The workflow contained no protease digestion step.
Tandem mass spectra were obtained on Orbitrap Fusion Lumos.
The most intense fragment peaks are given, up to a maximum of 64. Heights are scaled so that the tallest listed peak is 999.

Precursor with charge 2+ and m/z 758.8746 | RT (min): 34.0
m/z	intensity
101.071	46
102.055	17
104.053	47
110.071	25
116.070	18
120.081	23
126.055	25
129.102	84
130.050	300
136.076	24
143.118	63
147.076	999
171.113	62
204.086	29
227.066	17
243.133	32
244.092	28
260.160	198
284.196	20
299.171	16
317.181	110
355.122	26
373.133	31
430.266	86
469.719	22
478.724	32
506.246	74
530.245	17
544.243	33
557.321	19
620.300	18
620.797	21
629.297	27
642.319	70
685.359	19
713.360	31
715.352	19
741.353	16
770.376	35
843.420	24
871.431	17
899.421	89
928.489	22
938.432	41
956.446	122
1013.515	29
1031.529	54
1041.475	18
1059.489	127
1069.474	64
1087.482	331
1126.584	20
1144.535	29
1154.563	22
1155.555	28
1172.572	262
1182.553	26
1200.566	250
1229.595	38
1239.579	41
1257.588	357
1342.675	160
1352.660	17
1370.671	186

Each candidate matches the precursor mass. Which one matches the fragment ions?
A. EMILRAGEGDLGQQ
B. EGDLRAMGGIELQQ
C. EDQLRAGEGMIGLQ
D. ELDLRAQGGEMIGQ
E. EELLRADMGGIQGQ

EDQLRAGEGMIGLQ (C). For the b and y ions, the match counts are 2 for A, 3 for B, 18 for C, 5 for D and 2 for E.

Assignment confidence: confident, 99%
Fragment annotation:
147.076: y1+
260.160: y2+
317.181: y3+
430.266: y4+
1031.529: y10+
373.133: b3+
642.319: b5+
713.360: b6+
770.376: b7+
899.421: b8+
956.446: b9+
478.724: b9++
1087.482: b10+
544.243: b10++
1200.566: b11+
1257.588: b12+
629.297: b12++
1370.671: b13+
130.050: y1-NH3+
243.133: y2-NH3+
299.171: y3-H2O+
1013.515: y10-H2O+
227.066: b2-H2O+
355.122: b3-H2O+
938.432: b9-H2O+
469.719: b9-H2O++
1069.474: b10-H2O+
1182.553: b11-H2O+
1239.579: b12-H2O+
1352.660: b13-H2O+
102.055: a1+
685.359: a6+
871.431: a8+
1059.489: a10+
1172.572: a11+
1229.595: a12+
1342.675: a13+
143.118: internal-IG-CO
171.113: internal-IG
244.092: internal-DQ
284.196: internal-IGL
101.071: immonium Q
104.053: immonium M